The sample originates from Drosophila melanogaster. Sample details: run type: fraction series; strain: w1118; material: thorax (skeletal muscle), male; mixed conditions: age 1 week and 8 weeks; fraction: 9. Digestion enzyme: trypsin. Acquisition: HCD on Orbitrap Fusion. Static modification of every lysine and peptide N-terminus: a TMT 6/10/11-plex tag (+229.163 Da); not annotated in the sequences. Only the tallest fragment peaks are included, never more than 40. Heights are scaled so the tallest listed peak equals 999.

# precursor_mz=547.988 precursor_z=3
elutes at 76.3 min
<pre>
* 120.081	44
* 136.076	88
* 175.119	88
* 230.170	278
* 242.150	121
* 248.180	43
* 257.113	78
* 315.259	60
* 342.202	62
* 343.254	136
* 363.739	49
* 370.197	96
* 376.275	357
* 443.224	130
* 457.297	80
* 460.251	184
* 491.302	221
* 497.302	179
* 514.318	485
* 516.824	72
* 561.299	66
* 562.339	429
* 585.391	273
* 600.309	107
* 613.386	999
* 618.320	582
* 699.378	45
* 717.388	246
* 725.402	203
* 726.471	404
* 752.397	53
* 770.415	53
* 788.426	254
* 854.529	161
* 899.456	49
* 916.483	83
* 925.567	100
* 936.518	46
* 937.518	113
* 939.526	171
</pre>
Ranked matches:
1. INGVLQAVGTPTSR (almost certain, 99%)
PTMs: only the fixed ones
Molecular formula: C68[13C]4H125N20[15N]O22
Bond coverage: 11 of 13
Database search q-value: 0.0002
Taxon: Drosophila melanogaster
Order taken from the database: P11-S13
Peak identities: 175.119 -> y1; 460.251 -> y4; 561.299 -> y5; 618.320 -> y6; 717.388 -> y7; 788.426 -> y8; 916.483 -> y9; 343.254 -> b1; 457.297 -> b2; 514.318 -> b3; 613.386 -> b4; 726.471 -> b5; 854.529 -> b6; 925.567 -> b7; 443.224 -> y4-17; 600.309 -> y6-18; 699.378 -> y7-18; 770.415 -> y8-18; 899.456 -> y9-17; 315.259 -> a1; 585.391 -> a4; 242.150 -> LQ internal; 230.170 -> intact tag